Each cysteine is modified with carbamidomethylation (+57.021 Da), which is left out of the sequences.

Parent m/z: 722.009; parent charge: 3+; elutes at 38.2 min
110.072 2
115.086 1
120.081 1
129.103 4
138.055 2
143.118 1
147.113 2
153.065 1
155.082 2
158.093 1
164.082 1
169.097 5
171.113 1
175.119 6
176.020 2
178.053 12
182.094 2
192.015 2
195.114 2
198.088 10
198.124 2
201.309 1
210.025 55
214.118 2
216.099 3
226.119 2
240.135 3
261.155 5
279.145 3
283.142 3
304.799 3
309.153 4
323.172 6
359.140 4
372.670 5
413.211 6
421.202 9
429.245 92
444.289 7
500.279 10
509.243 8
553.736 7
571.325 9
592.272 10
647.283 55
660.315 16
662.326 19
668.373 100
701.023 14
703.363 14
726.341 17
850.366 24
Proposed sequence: GSAVAM[Oxidation]GGPPPPQAM[Oxidation]DPAAPANK (0.90)
Mods: oxidation on M6 and oxidation on M15 | Elemental formula: C91H146N26O31S2 | Share of listed intensity explained: 59% | Bond coverage: 9 of 22 | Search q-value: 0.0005 | Precursor neutral mass: 2163.005 Da | Residues whose order the peaks leave open: G1-A3, V4-G8, P11-D16, P20-A21
Marked peaks: 129.103 y1-H2O | 143.118 int(AV-CO) | 147.113 y1 | 155.082 int(GP) | 169.097 int(PA) | 171.113 int(AV) | 195.114 int(PP) | 198.088 b3-H2O | 198.124 int(PQ-CO) | 216.099 b3 | 226.119 int(PQ) | 240.135 int(PAA) | 261.155 y2 | 283.142 int(PAN) | 323.172 int(PPQ) | 359.140 int(M[Oxidation]GGP) | 429.245 y4 | 500.279 y5 | 571.325 y6 | 647.283 b8 | 662.326 y13++ | 668.373 y7

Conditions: This sample is of Chlamydomonas reinhardtii origin. The sample was digested using trypsin. Instrument | Q Exactive HF.